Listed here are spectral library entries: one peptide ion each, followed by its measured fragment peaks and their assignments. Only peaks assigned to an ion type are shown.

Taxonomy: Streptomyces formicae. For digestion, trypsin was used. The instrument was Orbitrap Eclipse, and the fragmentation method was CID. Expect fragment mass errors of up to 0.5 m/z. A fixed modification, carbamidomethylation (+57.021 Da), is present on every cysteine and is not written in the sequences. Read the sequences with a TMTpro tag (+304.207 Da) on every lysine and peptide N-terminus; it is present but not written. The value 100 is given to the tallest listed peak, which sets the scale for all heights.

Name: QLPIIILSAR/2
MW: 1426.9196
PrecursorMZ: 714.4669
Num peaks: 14
405.24 12 a1
429.22 15 y4-NH3
433.22 63 b1
518.37 15 a2
546.33 61 b2
672.37 19 y6
705.49 48 prec-H2O++
756.44 20 b4
869.57 33 b5
882.60 100 y8
883.60 15 y8 iso1
982.63 31 b6
995.62 76 y9
1095.69 12 b7
P(correct): 0.99

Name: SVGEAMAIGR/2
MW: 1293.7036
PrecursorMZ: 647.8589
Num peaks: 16
328.17 11 y3-NH3
392.17 34 b1
416.21 11 y4
491.28 17 b2
548.21 15 b3
618.33 100 y6
638.81 97 prec-H2O++
677.40 75 b4
748.42 35 b5
804.44 38 y8
879.58 8 b6
903.50 37 y9
950.46 57 b7
951.35 9 b7 iso1
1063.58 31 b8
1120.55 32 b9
P(correct): 0.99